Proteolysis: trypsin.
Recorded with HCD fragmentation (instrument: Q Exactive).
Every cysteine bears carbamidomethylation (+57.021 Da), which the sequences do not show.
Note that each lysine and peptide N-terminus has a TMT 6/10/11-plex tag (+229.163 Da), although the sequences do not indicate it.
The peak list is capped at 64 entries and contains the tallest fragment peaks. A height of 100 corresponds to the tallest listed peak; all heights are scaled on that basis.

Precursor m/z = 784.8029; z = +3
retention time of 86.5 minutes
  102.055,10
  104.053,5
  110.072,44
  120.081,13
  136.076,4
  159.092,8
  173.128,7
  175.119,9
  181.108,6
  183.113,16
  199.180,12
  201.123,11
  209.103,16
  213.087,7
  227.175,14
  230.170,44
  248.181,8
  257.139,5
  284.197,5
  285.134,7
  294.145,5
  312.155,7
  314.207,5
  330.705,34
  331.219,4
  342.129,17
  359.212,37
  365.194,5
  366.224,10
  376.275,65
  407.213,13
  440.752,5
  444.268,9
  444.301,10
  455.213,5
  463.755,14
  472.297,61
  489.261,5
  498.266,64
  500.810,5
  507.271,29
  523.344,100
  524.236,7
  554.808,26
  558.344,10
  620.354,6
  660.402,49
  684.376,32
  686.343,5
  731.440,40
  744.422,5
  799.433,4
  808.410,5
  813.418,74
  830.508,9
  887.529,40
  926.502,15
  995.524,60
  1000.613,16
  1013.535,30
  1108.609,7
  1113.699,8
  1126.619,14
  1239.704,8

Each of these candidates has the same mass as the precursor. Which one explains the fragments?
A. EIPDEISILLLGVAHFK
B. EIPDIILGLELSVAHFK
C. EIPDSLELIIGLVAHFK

A; EIPDEISILLLGVAHFK.

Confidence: 99%
Annotation: 102.055 [imm(E)] | 110.072 [imm(H)] | 120.081 [imm(F)] | 173.128 [internal-IS-CO] | 181.108 [internal-AH-CO] | 183.113 [internal-IS-H2O] | 199.180 [internal-IL-CO] | 201.123 [internal-IS] | 209.103 [internal-AH] | 213.087 [internal-PD] | 227.175 [internal-IL] | 230.170 [whole tag] | 257.139 [internal-HF-CO] | 284.197 [internal-LLG] | 285.134 [internal-HF] | 314.207 [internal-ISI] | 330.705 [y_3++] | 331.219 [a_1] | 342.129 [internal-PDE] | 359.212 [b_1] | 365.194 [internal-GVAH] | 366.224 [y_4++] | 376.275 [y_1] | 444.268 [y_6++] | 444.301 [a_2] | 455.213 [internal-IPDE] | 472.297 [b_2] | 500.810 [y_7++] | 523.344 [y_2] | 660.402 [y_3] | 684.376 [b_4] | 731.440 [y_4] | 813.418 [b_5] | 830.508 [y_5] | 887.529 [y_6] | 926.502 [b_6] | 995.524 [b_7-H2O] | 1000.613 [y_7] | 1013.535 [b_7] | 1108.609 [b_8-H2O] | 1113.699 [y_8] | 1126.619 [b_8] | 1239.704 [b_9]